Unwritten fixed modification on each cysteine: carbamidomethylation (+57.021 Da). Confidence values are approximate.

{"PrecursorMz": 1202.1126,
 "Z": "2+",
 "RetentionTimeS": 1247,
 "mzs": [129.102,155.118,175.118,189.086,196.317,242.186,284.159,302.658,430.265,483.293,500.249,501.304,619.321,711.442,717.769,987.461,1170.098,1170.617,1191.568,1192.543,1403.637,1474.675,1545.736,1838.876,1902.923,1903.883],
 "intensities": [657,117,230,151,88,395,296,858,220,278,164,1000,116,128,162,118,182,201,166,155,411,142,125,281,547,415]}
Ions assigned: 175.118 is y1; 619.321 is y5; 1191.568 is y9; 1403.637 is y11; 1474.675 is y12; 1545.736 is y13; 1902.923 is y16; 987.461 is y17++; 189.086 is b2; 430.265 is b4; 501.304 is b5; 711.442 is b7; 284.159 is b3-H2O; 483.293 is b5-H2O; 1170.098 is p-CH4SO++; 242.186 is internal IK; 500.249 is internal PLM[Oxidation]AA
Proposed sequence: STIKAPLM[Oxidation]AAPDWEEKEMALR [99%]
Mods: oxidation on M8
Elemental formula: C105H171N27O33S2
Share of listed intensity explained: 61%
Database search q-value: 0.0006
From protein: Uncharacterized protein (LOC100827723, I1IQE0)
Location: 151-171

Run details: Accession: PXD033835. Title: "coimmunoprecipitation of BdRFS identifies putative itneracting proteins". Taxon: Brachypodium distachyon. Sample details: material: leaf; health: healthy; extract: co-immunoprecipitation eluate, in-gel trypsin digest. The digesting enzyme was trypsin. Setup: Q Exactive HF, HCD.